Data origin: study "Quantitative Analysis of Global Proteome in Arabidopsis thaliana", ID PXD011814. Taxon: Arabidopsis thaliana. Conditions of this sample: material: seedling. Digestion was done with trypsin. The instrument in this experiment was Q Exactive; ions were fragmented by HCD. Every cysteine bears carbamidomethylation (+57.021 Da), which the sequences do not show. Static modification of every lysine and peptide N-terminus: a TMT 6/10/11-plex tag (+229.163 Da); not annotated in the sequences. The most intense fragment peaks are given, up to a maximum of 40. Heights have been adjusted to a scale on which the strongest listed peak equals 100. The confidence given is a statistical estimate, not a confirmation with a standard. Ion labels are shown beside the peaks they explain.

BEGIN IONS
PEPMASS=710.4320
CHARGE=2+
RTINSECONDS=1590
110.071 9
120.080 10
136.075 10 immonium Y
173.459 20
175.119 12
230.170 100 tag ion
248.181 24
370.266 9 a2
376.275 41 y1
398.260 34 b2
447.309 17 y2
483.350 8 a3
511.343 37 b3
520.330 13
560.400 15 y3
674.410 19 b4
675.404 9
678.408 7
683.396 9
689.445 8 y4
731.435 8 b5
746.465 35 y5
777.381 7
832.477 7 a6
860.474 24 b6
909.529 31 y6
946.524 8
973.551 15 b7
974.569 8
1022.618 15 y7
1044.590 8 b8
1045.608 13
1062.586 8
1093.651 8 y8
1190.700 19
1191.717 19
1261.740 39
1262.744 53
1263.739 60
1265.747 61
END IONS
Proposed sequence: PALYGELAK (confidence 0.99)
Monoisotopic mass: 1418.8539 Da
Error: -3.1 ppm
Matched intensity: 52%
Cleavages seen: 8 of 8
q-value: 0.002
Cleavage: one end was not made by the enzyme